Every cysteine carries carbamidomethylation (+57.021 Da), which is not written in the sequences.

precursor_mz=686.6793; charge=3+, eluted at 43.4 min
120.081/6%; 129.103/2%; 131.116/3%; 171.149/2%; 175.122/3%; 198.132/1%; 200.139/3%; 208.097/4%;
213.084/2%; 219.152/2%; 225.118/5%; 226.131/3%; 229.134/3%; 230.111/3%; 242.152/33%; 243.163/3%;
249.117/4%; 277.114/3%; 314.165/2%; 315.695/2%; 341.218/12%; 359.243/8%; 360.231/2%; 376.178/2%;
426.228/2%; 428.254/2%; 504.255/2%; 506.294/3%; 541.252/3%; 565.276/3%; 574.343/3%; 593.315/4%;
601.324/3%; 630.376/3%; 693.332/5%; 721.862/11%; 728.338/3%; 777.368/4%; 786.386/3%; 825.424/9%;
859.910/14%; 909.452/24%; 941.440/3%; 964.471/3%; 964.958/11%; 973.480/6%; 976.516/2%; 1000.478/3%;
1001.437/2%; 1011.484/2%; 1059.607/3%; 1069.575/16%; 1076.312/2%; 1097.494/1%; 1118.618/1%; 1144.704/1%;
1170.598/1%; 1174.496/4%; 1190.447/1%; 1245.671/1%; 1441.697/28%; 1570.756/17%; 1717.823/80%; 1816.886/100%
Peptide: IQVFEGAEDNLPDRDALR (90%)
PTMs: none | Calculated monoisotopic mass: 2057.0178 Da | Mass error: -0.8 ppm | Explained intensity: 65% | Bonds covered: 8 of 17 | Observed mass: 2057.016 Da
Ion assignments:
F immonium	120.08
y1	175.12
b2	242.15
y5(2+)	315.70
b3	341.22
y3	359.24
y5	630.38
y14-NH3(2+)	777.37
y7-NH3	825.42
y17-NH3(2+)	964.47
y9	1069.58
y13	1441.70
y14	1570.76
y15	1717.82
y16	1816.89

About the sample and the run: Peptides were generated by digestion with trypsin.